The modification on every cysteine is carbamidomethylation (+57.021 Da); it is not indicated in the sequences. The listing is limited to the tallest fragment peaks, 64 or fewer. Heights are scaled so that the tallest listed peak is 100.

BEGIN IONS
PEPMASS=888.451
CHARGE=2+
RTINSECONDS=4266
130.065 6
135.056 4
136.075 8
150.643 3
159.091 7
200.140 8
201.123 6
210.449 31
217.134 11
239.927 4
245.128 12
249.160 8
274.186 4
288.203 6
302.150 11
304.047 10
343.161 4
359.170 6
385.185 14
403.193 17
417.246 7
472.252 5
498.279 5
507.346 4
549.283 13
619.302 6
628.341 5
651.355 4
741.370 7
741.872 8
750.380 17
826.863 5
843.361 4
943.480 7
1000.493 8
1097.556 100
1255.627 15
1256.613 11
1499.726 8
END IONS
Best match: LYPFGTPGPSGAVDELR
Assignment confidence: fairly confident, 90%
Other possibilities: none
Mods: none
Theoretical neutral mass: 1774.8890 Da
Explained intensity: 63%
From protein: Glucose-6-phosphate 1-dehydrogenase (TGME49_294200, A0A125YWK7)
Position in protein: 512-528
Measured neutral mass: 1774.887 Da
Stretches of unproven order: L1-Y2, P3-F4, G5-T6, P9-D14, L16-R17
Identified fragments: {"136.075": "immonium Y", "217.134": "int(PF-CO)", "245.128": "int(PF)", "249.160": "a(2)", "288.203": "y(2)", "302.150": "int(PFG)", "343.161": "int(GAVD)", "417.246": "y(3)", "472.252": "y(9)^2+", "549.283": "y(11)^2+", "619.302": "y(13)-H2O^2+", "741.370": "y(15)-H2O^2+", "741.872": "y(15)-NH3^2+", "750.380": "y(15)^2+", "943.480": "y(9)", "1000.493": "y(10)", "1097.556": "y(11)", "1255.627": "y(13)", "1499.726": "y(15)"}

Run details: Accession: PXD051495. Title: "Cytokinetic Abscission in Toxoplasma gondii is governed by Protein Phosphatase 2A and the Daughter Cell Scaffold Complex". The sample originates from Toxoplasma gondii. Parasite lysates immunoprecipitated with anti-Ty or anti-myc on protein A beads; iST kit (IP) or urea/trypsin in-solution digestion (input); nanoLC C18 90 min gradient, Q Exactive HF, data-dependent HCD. Peptides were produced with trypsin as the protease. Mass spectrometer: Q Exactive HF.